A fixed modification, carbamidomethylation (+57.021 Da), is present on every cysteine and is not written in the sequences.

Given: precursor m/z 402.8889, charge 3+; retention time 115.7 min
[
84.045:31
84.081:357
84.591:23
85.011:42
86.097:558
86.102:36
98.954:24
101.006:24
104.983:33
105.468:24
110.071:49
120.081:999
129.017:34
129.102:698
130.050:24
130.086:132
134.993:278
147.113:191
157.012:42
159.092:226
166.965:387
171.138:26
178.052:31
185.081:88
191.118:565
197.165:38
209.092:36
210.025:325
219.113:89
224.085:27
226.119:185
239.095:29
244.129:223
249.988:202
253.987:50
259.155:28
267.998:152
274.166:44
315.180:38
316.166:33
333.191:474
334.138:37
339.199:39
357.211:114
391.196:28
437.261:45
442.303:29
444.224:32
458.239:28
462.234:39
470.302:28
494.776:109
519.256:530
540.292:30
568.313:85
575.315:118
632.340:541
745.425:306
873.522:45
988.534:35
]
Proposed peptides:
1. AFDKIIGEWK (prob. 99%)
Molecular formula: C58H87N13O15; Error: +0.3 ppm; Share of listed intensity explained: 73%; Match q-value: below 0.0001; Precursor neutral mass: 1205.645 Da; Order not shown by the fragments: none
Annotation:
84.045  immonium E-18
84.081  immonium K-17
86.097  immonium L/I
120.081  immonium F
129.102  y1-18
130.086  y1-17
147.113  y1
159.092  immonium W
191.118  a2
219.113  b2
244.129  internal-DK
315.180  y2-18
316.166  y2-17
333.191  y2
334.138  b3
357.211  internal-DKI
391.196  internal-FDK
437.261  y7^2
444.224  b4-18
462.234  b4
494.776  y8^2
519.256  y4
568.313  y9^2
575.315  b5
632.340  y5
745.425  b7
873.522  y7
988.534  y8

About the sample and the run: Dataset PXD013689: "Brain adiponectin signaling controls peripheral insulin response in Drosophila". Sample source (organism): Drosophila melanogaster. Recorded for this sample: material: whole larvae lysate; extract: anti-Myc immunoprecipitation. The sample was digested using trypsin. MS used: Q Exactive.